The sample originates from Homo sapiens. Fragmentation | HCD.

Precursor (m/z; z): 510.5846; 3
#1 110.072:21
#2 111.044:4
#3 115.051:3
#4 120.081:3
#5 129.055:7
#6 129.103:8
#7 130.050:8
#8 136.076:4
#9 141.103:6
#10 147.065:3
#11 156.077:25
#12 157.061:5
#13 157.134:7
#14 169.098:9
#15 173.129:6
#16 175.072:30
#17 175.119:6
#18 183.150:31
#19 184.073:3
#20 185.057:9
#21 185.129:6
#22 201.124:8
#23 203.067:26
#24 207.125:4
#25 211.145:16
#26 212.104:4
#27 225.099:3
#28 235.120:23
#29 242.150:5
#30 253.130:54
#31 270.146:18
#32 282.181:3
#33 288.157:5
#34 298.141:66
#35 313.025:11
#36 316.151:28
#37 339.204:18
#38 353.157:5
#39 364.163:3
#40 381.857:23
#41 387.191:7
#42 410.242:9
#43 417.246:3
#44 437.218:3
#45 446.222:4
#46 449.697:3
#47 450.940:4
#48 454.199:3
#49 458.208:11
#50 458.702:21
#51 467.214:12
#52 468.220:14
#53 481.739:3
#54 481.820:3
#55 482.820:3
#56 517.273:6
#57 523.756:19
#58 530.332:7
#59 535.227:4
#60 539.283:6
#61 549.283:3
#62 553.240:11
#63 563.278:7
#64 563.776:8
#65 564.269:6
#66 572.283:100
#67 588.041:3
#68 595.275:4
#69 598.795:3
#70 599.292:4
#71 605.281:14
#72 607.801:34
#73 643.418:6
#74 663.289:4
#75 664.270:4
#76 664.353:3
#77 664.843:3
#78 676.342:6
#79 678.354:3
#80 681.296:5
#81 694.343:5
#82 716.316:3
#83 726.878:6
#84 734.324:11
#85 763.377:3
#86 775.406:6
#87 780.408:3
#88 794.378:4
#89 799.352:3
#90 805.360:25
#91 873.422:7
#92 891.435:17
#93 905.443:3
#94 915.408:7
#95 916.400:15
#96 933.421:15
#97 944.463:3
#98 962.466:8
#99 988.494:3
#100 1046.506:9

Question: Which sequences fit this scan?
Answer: DSLAPLQAEHSQPH - 99%

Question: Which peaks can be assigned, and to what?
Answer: 110.07 is immonium H; 141.10 is internal AP-28; 156.08 is y1; 157.13 is internal LA-28; 169.10 is internal AP; 173.13 is internal SL-28; 175.07 is a2; 183.15 is internal PL-28; 185.06 is b2-18; 185.13 is internal LA; 201.12 is internal SL; 203.07 is b2; 211.15 is internal PL; 225.10 is internal HS; 235.12 is y2-18; 242.15 is internal LQ; 253.13 is y2; 282.18 is internal LAP; 288.16 is a3; 298.14 is b3-18; 316.15 is b3; 339.20 is internal PLQ; 353.16 is internal HSQ; 364.16 is y3-17; 387.19 is b4; 410.24 is internal APLQ; 458.21 is y8-18^2; 458.70 is y8-17^2; 467.21 is y8^2; 468.22 is y4; 523.76 is y9^2; 539.28 is internal PLQAE; 563.28 is y10-18^2; 563.78 is y10-18^2 isotope; 572.28 is y10^2; 598.80 is y11-18^2; 599.29 is y11-17^2; 605.28 is y5; 607.80 is y11^2; 676.34 is internal PLQAEH; 716.32 is y6-18; 734.32 is y6; 805.36 is y7; 915.41 is y8-18; 916.40 is y8-17; 933.42 is y8; 1046.51 is y9

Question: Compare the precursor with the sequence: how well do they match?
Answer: Using the theoretical m/z of 510.5829, one obtains an error of +3.2 ppm.